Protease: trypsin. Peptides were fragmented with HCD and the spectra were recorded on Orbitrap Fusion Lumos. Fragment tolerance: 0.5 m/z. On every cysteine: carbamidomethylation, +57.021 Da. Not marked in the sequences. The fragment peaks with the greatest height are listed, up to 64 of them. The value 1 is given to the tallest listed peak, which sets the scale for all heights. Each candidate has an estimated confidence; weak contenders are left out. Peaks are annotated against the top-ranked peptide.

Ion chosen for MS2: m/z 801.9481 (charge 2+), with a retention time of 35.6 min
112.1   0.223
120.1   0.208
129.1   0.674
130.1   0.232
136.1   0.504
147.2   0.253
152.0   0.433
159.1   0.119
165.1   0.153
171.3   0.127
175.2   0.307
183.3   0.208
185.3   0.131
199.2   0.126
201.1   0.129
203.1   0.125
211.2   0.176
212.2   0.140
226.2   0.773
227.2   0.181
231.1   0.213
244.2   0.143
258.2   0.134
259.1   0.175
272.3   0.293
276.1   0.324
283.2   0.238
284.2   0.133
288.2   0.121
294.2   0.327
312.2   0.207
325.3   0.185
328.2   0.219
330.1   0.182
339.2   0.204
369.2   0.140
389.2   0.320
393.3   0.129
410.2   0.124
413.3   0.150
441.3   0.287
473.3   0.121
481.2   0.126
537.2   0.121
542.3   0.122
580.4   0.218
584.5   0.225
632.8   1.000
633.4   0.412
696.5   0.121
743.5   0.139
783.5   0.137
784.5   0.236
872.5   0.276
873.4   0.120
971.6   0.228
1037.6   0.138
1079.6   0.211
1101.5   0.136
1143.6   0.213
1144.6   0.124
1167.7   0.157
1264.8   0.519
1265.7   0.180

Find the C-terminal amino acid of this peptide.
K (lysine).

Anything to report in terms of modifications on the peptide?
No reportable modification.

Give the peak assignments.
m/z 120.1: immonium F
m/z 129.1: y1-H2O+
m/z 136.1: immonium Y
m/z 147.2: y1+
m/z 183.3: a2+
m/z 211.2: b2+
m/z 276.1: y2-H2O+
m/z 294.2: y2+
m/z 339.2: b3+
m/z 393.3: y3+
m/z 584.5: y10++
m/z 632.8: y11++
m/z 784.5: y6+
m/z 1167.7: y10+
m/z 1264.8: y11+
m/z 1265.7: y11+ isotope

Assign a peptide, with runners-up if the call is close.
IPKPPSQAVYEVFK - secure

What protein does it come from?
Tol-Pal system protein TolA (tolA, P19934), residues 400 to 413.